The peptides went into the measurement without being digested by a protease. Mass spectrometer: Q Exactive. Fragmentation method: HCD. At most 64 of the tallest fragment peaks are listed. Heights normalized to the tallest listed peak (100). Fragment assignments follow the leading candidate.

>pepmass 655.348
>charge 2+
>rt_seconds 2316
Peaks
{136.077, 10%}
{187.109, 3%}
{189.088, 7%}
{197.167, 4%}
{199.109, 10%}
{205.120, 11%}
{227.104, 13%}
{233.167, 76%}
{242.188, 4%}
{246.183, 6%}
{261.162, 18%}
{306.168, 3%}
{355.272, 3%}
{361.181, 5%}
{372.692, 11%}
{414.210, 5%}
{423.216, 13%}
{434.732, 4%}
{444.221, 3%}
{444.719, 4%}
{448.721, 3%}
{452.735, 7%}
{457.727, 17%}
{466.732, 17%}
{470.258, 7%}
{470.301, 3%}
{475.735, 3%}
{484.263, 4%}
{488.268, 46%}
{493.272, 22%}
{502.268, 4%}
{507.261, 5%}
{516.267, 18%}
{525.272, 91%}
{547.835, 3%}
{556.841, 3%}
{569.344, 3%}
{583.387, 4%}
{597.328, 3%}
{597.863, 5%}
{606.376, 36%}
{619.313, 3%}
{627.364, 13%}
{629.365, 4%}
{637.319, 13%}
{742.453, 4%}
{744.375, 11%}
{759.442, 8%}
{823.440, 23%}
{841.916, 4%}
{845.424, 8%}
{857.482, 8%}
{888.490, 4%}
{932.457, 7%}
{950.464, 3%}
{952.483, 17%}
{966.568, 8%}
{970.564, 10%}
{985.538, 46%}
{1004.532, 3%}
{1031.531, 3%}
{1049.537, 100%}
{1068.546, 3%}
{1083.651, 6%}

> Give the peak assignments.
{"y9": 1049.54, "y9++": 525.27, "a2": 233.17, "y9-CH4SO": 985.54, "y7": 823.44, "y9-CH4SO++": 493.27, "y9-H2O++": 516.27, "b2": 261.16, "y8": 952.48, "int. PE": 227.10, "y2": 205.12, "int. PETRIM[Oxidation]": 744.38, "int. PE-CO": 199.11, "y7-CH4SO": 759.44, "int. TS": 189.09, "y8-CH4SO": 888.49, "y3": 306.17, "y9-H2O": 1031.53, "b8": 1004.53, "y2-H2O": 187.11}

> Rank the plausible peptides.
FLPETRIM[Oxidation]TSV, 99%